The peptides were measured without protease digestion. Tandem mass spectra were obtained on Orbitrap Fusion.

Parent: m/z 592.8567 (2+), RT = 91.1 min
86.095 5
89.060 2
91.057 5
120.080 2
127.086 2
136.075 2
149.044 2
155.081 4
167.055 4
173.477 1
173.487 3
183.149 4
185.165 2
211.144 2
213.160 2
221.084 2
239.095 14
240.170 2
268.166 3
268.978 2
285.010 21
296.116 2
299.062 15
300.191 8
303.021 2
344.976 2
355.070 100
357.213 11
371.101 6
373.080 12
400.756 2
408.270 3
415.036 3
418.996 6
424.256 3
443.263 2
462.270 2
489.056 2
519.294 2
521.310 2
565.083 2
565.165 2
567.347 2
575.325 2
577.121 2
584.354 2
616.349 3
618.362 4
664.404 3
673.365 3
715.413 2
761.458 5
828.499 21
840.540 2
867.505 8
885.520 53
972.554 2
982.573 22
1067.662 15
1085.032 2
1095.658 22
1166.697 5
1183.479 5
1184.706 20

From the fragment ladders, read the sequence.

The neutral mass of the precursor (m/z 592.8567, 2+) is 1183.699 Da.

Series: y; read from: C-terminus; start: water plus a proton (19.018):
y? 300.191: +281.173 = residues left unassigned
y? 357.213: +57.022 = G
y? 567.347: +210.134 = possibly L/I + P
y? 664.404: +97.057 = P
y? 761.458: +97.054 = P
y? 972.554: +211.096 = possibly N + P
Gap between the last y ion and the whole peptide (MH+): 212.15 = possibly L/I + V

b ladder, read from the N-terminal end, beginning with a proton (1.007):
b2 213.160: +212.153 = possibly L/I + V
b? 424.256: +211.096 = possibly N + P
b? 521.310: +97.054 = P
b? 618.362: +97.052 = P
b? 715.413: +97.051 = P
b? 828.499: +113.086 = L/I
b? 885.520: +57.021 = G
b? 982.573: +97.053 = P
b? 1095.658: +113.085 = L/I
MH+ less water exceeds the last b ion by 71.04, corresponding to A

These steps get as far as [212.153 Da][211.096 Da]PPPLGPLA, leaving the gaps open. Mass does not tell L from I, so L stands for either.

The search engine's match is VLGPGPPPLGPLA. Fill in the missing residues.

- VL: calculated 212.152, observed 212.153
- GPG: calculated 211.096, observed 211.096
The peptide's calculated mass is 1183.696 Da.

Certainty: 99%
Marked peaks: 300.191 y_3+, 357.213 y_4+, 567.347 y_6+, 664.404 y_7+, 761.458 y_8+, 972.554 y_11+, 213.160 b_2+, 424.256 b_5+, 521.310 b_6+, 618.362 b_7+, 715.413 b_8+, 828.499 b_9+, 885.520 b_10+, 982.573 b_11+, 1095.658 b_12+, 867.505 b_10-H2O+, 185.165 a_2+, 1067.662 a_12+, 1184.706 parent+, 268.166 int. LGP, 462.270 int. PPPLG, 86.095 immonium L/I